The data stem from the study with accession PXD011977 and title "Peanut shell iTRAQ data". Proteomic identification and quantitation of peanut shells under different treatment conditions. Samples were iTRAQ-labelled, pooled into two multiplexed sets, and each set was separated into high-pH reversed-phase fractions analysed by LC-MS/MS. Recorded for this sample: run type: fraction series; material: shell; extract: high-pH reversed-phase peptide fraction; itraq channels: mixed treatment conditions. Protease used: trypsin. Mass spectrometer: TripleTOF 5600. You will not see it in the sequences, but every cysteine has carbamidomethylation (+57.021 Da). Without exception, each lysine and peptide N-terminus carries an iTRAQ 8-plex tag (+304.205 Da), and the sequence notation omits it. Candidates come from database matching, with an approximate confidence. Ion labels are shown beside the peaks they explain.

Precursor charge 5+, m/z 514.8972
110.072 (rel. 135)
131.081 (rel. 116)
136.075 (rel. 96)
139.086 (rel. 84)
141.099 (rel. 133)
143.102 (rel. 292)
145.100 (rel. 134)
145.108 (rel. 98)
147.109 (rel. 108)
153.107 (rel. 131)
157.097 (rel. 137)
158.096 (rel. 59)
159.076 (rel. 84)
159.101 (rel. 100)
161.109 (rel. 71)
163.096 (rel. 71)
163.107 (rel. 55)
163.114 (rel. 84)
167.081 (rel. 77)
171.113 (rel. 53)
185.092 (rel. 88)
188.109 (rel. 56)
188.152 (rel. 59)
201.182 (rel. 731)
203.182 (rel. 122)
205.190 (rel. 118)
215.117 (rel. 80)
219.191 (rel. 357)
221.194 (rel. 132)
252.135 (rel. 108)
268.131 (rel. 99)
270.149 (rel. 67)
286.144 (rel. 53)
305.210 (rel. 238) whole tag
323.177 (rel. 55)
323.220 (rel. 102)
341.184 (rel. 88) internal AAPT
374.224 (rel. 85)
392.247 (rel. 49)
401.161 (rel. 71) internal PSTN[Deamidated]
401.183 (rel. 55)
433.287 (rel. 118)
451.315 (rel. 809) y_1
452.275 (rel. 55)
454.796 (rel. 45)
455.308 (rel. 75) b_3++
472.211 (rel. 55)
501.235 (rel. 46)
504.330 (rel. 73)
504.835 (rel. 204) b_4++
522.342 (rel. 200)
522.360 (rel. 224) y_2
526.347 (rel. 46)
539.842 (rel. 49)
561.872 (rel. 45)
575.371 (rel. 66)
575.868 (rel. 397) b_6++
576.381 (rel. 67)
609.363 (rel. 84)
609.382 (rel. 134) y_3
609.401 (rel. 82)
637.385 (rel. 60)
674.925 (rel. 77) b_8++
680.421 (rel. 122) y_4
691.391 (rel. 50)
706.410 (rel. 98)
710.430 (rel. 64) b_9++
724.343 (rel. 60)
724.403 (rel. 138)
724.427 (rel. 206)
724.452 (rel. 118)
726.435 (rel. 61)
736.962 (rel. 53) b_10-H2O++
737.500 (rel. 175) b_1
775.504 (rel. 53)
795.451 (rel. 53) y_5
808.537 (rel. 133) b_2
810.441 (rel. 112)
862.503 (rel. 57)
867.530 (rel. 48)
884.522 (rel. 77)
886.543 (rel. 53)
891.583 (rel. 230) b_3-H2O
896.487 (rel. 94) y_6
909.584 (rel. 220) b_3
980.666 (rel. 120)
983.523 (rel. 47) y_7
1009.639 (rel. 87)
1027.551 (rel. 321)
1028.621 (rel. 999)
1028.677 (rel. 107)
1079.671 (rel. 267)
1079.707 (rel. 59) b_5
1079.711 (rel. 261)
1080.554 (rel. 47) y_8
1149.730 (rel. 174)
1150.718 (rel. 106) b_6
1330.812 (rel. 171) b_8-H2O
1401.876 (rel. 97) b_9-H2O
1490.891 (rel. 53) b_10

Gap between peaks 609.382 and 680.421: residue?
The difference is 71.039, which corresponds to alanine (A), residue mass 71.037.

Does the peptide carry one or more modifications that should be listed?
Yes. Modification list: deamidation on N14.

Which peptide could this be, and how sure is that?
KATVAAPTAAPSTN[Deamidated]ASAK
Conf.: firm